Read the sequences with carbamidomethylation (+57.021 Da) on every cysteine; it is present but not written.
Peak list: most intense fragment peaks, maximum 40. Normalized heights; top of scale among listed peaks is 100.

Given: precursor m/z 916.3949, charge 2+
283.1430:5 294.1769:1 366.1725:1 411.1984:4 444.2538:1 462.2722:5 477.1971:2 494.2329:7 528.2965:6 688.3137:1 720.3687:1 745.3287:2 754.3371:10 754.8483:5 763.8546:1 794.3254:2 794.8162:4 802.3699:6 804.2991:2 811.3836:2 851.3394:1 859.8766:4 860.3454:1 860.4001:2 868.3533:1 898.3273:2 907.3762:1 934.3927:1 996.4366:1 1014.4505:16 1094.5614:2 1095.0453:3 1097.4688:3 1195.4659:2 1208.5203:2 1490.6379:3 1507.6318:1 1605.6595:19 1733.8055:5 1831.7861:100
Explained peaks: 528.2965 [y(4)], 802.3699 [y(6)], 1014.4505 [y(8)], 1195.4659 [y(9)], 1605.6595 [y(13)], 859.8766 [y(14)++], 996.4366 [y(8)-H2O], 754.3371 [y(13)-H3PO4++], 794.3254 [y(13)-H2O++], 794.8162 [y(13)-NH3++], 720.3687 [b(7)-H3PO4], 1831.7861 [p], 283.1430 [int(PGQ)], 411.1984 [int(PGQQ)]
Peptide call: (+42.01)-ALPGQQT(+79.97)PDNCPHFK, probability 99%
Mods: acetylation on the N-terminus and phosphorylation on T7
Formula: C76H115N22O27PS
Theoretical neutral mass: 1830.7760 Da
Error: -0.4 ppm
Explained intensity: 75%
Bonds covered: 6 of 14
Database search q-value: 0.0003
Order taken from the database: P3-Q6, P8-D9, N10-C11, P12-K15

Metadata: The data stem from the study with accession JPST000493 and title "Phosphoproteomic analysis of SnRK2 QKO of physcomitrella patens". The study looks for phosphoproteins that act downstream of SnRK2 protein kinases in abscisic acid (ABA) signalling in the moss Physcomitrella patens. Phosphoproteomes of a SnRK2 quadruple knockout mutant were measured by label-free LC-MS/MS, presumably alongside wild type. The sample: organism: Physcomitrella patens. The proteins had been digested by trypsin. Note that the instrument was TripleTOF 5600.